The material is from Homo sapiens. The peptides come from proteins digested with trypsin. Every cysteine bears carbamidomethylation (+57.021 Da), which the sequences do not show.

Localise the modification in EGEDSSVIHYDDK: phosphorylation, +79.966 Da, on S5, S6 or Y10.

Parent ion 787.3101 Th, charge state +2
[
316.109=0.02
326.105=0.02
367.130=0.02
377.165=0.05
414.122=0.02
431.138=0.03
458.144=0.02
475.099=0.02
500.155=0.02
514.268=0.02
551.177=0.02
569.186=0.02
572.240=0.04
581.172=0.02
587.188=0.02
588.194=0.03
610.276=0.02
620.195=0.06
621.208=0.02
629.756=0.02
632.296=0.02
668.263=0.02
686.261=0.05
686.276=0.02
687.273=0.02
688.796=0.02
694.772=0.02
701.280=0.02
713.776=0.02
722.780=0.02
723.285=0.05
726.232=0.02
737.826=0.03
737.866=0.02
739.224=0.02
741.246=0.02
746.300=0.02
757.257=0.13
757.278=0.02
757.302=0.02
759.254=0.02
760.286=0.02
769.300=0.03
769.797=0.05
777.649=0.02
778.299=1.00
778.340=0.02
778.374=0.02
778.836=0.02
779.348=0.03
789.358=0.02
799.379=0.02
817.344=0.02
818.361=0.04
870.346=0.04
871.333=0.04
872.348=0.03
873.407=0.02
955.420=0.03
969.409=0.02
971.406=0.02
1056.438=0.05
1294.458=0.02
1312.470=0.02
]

Compatible with y4 at 620.195, y5 at 757.257 and y6 at 870.346: Y10. Not compatible: S6. Ion evidence (y4 at 620.195, y5 at 757.257 and y8 at 1056.438) fits Y10, not S5. The site is Y10: EGEDSSVIHY[Phospho]DDK.

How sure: 99%
What each peak is:
316.11	b3
377.17	y3
431.14	b4
500.16	b5-H2O
572.24	y9^2+
587.19	b6-H2O
620.20	y4
629.76	y10^2+
686.26	b7-H2O
713.78	y12-H2O^2+
722.78	y12^2+
757.26	y5
778.30	precursor-H2O^2+
789.36	a8
817.34	b8
870.35	y6
969.41	y7
1056.44	y8
1294.46	b11-H2O
1312.47	b11